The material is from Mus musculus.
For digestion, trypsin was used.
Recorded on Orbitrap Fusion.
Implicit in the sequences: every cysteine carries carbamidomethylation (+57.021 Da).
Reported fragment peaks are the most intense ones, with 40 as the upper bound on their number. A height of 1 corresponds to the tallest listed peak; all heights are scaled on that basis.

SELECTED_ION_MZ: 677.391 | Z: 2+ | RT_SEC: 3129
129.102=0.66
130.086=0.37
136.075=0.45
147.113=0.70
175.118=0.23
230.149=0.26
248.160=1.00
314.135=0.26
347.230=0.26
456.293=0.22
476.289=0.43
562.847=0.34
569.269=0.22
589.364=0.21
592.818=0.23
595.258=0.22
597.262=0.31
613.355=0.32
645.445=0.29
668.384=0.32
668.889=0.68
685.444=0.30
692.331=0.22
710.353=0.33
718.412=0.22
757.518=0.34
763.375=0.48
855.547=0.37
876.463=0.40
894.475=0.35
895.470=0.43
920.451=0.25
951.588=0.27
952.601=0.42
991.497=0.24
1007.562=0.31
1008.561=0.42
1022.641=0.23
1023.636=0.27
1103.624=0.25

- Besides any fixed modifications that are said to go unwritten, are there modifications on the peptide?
  No, nothing to report.

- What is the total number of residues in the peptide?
  Its length is 13 residues.

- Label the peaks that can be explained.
  y2 at 248.160; y1 at 147.113; p-NH3^2+ at 668.889; y1-H2O at 129.102; b8-H2O at 763.375; b9-H2O at 876.463; y1-NH3 at 130.086; b9 at 894.475; y7 at 757.518; b7 at 710.353; p-H2O^2+ at 668.384; b6 at 597.262; b10 at 1007.562; y10 isotope at 1023.636; y9 at 951.588; y3 at 347.230; y2-H2O at 230.149; b3-H2O at 314.135; y10 at 1022.641; b7-H2O at 692.331; a6 at 569.269

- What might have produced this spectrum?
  {"ETTAGHLALLVTK": "confident, 99%"}